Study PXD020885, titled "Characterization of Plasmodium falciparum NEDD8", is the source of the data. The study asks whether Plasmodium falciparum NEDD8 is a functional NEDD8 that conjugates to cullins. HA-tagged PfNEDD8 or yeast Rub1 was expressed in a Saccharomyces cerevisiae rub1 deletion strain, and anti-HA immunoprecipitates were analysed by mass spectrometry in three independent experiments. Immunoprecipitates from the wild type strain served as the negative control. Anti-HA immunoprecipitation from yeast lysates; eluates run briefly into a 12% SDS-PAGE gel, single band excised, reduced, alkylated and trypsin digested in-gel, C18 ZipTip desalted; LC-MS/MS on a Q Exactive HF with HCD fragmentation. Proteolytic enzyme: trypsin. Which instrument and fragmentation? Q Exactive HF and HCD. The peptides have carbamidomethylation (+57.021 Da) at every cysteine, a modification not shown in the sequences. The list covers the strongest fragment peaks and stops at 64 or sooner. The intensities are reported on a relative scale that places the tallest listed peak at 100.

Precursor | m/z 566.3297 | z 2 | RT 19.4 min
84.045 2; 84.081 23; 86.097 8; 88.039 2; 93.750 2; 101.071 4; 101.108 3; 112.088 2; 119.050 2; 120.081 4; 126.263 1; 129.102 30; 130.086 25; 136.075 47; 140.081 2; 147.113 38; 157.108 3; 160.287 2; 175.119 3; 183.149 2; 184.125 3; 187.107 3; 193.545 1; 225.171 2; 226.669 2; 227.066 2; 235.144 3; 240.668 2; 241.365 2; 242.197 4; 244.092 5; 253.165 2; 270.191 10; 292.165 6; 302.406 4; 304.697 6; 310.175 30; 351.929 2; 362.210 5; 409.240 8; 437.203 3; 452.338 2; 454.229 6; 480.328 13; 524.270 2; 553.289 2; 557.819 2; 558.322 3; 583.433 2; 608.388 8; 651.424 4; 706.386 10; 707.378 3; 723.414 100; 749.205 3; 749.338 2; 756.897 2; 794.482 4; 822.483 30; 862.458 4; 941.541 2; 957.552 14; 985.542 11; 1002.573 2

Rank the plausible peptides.
  RLPLQDVYK (99%)

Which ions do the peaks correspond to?
147.113 → y1
310.175 → y2
409.240 → y3
524.270 → y4
862.458 → y7
270.191 → b2
480.328 → b4
240.668 → b4²⁺
608.388 → b5
304.697 → b5²⁺
723.414 → b6
362.210 → b6²⁺
822.483 → b7
985.542 → b8
129.102 → y1-H2O
130.086 → y1-NH3
292.165 → y2-H2O
253.165 → b2-NH3
706.386 → b6-NH3
242.197 → a2
794.482 → a7
957.552 → a8
557.819 → precursor-NH3²⁺
244.092 → internal QD
454.229 → internal PLQD
84.045 → Q-NH3 immonium
84.081 → K-NH3 immonium
86.097 → L/I immonium
88.039 → D immonium
101.071 → Q immonium
101.108 → K immonium
112.088 → R-NH3 immonium
136.075 → Y immonium
558.322 → precursor-NH3²⁺ isotope

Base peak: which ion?
m/z 723.414 is labelled b6, which refers to the first 6 residues (RLPLQD), charge 1+.